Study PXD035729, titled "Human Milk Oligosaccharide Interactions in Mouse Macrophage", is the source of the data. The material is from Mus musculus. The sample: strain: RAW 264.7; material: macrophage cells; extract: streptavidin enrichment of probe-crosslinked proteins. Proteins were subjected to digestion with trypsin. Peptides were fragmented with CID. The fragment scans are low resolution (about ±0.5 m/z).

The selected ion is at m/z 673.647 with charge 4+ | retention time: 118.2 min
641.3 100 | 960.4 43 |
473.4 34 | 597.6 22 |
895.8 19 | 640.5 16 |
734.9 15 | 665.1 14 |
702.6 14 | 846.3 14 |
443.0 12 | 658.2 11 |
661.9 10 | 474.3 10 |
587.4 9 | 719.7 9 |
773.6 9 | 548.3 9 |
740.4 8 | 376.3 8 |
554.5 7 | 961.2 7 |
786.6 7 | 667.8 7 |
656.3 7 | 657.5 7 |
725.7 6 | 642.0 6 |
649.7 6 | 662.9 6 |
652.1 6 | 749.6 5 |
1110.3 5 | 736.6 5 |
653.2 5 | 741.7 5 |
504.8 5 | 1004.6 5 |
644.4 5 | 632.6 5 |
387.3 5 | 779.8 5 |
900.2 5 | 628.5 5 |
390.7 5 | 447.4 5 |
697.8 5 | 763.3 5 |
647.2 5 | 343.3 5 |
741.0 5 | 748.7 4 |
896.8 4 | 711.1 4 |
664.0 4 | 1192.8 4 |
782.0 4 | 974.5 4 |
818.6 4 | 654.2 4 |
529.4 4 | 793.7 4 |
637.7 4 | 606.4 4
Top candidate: (+229.16)-SPLK(+229.16)PLPLEEQVEWNPK(+229.16)
Estimated probability: 0.99
Modifications: a TMT 6/10/11-plex tag on the N-terminus, a TMT 6/10/11-plex tag on K4 and a TMT 6/10/11-plex tag on K17
Molecular formula: C117[13C]12H206N25[15N]3O33
Matched intensity: 28%
From protein: Lysophosphatidic acid phosphatase type 6 (Acp6, Q8BP40)
Position in protein: 56-72
Organism: Mus musculus
What each peak is:
376.3 → y(1) +K(+229.16)
473.4 → y(2) +P
587.4 → y(3) +N
773.6 → y(4) +W
443.0 → b(4)^2+
548.3 → b(6)^2+ +PL
846.3 → b(11)^2+
895.8 → b(12)^2+ +V
960.4 → b(13)^2+ +E
1110.3 → b(15)^2+ +WN
474.3 → y(2) 13C